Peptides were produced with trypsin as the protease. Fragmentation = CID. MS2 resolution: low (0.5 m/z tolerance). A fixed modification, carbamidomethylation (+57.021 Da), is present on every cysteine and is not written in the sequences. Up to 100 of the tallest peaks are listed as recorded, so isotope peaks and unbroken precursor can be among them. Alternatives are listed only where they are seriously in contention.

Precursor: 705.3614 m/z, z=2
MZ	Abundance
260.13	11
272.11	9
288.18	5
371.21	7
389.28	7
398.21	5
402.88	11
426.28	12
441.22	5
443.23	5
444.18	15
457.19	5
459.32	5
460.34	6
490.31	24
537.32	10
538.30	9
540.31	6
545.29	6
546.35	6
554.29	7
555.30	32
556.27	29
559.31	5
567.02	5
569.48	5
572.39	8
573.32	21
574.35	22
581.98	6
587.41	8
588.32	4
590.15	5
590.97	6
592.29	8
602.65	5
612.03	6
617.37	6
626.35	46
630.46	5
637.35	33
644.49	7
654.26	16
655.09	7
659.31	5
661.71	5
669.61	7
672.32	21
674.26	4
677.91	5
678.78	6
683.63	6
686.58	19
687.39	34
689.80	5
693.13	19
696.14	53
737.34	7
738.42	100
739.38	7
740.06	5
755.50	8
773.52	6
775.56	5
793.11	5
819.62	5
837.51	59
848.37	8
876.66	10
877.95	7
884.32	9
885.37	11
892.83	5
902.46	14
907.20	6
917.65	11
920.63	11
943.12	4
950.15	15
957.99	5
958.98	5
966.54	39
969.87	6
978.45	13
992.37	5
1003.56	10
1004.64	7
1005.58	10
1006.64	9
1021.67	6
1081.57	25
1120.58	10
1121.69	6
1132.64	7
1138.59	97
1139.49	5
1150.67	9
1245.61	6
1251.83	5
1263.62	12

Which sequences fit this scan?
TGLGDEVTFTEIK 99%

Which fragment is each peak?
738.42,y6+
1138.59,y10+
837.51,y7+
696.14,p-H2O++
626.35,y11++
966.54,y8+
637.35,y5+
555.30,b6-H2O+
1081.57,y9+
490.31,y4+
672.32,b7+
573.32,b6+
654.26,b7-H2O+
444.18,b5+
902.46,b9-H2O+
1263.62,b12+
426.28,b5-H2O+
260.13,y2+
1003.56,b10-H2O+
1120.58,y10-H2O+
1150.67,b11+
272.11,b3+
389.28,y3+
1004.64,b10-H2O+ iso1
655.09,b7-H2O+ iso1
739.38,y6+ iso1
371.21,y3-H2O+
1245.61,b12-H2O+
1121.69,y10-H2O+ iso1
773.52,b8+
545.29,a6+
1139.49,y10+ iso1